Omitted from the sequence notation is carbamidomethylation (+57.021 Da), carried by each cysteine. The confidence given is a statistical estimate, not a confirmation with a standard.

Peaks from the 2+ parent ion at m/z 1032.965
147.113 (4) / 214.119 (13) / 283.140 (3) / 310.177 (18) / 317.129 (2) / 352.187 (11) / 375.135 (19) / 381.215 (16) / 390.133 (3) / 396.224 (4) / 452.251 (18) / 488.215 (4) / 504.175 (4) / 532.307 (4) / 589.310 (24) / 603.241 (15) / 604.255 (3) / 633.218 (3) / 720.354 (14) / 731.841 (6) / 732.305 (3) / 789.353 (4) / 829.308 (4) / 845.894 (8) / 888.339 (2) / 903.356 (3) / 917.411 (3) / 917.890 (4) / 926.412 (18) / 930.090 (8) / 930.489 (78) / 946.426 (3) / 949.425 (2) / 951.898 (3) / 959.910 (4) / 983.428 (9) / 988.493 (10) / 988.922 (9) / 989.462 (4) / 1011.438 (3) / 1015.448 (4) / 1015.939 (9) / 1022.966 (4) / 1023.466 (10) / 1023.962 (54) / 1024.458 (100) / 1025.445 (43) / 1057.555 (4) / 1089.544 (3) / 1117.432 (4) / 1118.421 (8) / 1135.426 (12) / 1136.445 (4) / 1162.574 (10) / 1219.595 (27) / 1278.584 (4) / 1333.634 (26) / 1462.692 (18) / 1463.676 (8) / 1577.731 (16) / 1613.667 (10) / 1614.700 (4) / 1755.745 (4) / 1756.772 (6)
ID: VN(+0.98)CLDENGMTPLMHAAYK, probability 99%
Modifications: deamidation on N2 | Explained intensity: 71% | Protein's organism: Homo sapiens
Labelled peaks: 147.11 -> y1, 310.18 -> y2, 381.22 -> y3, 452.25 -> y4, 589.31 -> y5, 720.35 -> y6, 930.49 -> y8, 1162.57 -> y10, 1219.60 -> y11, 1333.63 -> y12, 1462.69 -> y13, 731.84 -> y13 2+, 1577.73 -> y14, 789.35 -> y14 2+, 845.89 -> y15 2+, 983.43 -> y17 2+, 375.14 -> b3, 488.22 -> b4, 603.24 -> b5, 903.36 -> b8, 1135.43 -> b10, 1613.67 -> b14, 1755.75 -> b16, 959.91 -> b17 2+, 917.41 -> y16-NH3 2+, 829.31 -> b7-NH3, 1117.43 -> b10-H2O, 1118.42 -> b10-NH3, 1023.96 -> p-H2O 2+, 1024.46 -> p-NH3 2+, 504.18 -> int. N(+0.98)CLD

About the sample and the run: The sample material stems from Homo sapiens. For digestion, trypsin was used. Fragmentation mode: HCD.